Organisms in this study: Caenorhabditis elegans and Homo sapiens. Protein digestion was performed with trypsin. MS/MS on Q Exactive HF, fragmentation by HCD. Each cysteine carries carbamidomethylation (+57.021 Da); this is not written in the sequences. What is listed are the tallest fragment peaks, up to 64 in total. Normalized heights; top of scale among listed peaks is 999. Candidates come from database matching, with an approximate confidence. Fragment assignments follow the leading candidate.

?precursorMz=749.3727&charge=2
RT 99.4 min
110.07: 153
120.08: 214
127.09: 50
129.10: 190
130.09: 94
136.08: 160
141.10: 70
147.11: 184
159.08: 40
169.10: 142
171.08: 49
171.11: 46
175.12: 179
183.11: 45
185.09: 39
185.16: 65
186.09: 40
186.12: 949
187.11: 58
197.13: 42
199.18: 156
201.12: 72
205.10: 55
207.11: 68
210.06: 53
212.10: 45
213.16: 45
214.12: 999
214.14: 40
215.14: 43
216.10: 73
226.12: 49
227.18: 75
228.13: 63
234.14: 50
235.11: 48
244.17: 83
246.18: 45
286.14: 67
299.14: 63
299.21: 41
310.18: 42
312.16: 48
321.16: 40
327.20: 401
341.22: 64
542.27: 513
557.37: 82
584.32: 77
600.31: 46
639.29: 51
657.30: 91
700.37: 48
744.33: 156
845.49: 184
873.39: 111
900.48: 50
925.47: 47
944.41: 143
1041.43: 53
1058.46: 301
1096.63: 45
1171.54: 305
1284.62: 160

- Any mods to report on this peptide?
  Yes: deamidation on N9.

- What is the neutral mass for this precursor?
  Applying (m/z − 1.00728) × 2 yields 1496.731 Da.

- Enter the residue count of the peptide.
  13 residues long.

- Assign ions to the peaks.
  [(175.12, "y1"), (542.27, "y4"), (657.30, "y5"), (744.33, "y6"), (944.41, "y8"), (1058.46, "y9"), (1171.54, "y10"), (1284.62, "y11"), (214.12, "b2"), (327.20, "b3"), (321.16, "y2-NH3"), (1041.43, "y9-NH3"), (310.18, "b3-NH3"), (186.12, "a2"), (299.21, "a3"), (185.16, "VI-CO internal"), (186.09, "NA internal"), (199.18, "II-CO internal"), (205.10, "GF internal"), (213.16, "VI internal"), (227.18, "II internal"), (228.13, "IN internal"), (341.22, "IIN internal"), (120.08, "imm. F"), (136.08, "imm. Y")]

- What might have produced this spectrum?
  * NVIINAESN[Deamidated]GFYR, 0.99

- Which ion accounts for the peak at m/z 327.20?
  m/z 327.20 is identified as b3, representing the first 3 residues (NVI), charge 1+.

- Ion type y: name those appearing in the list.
  y1, y4, y5, y6, y8, y9, y10 and y11.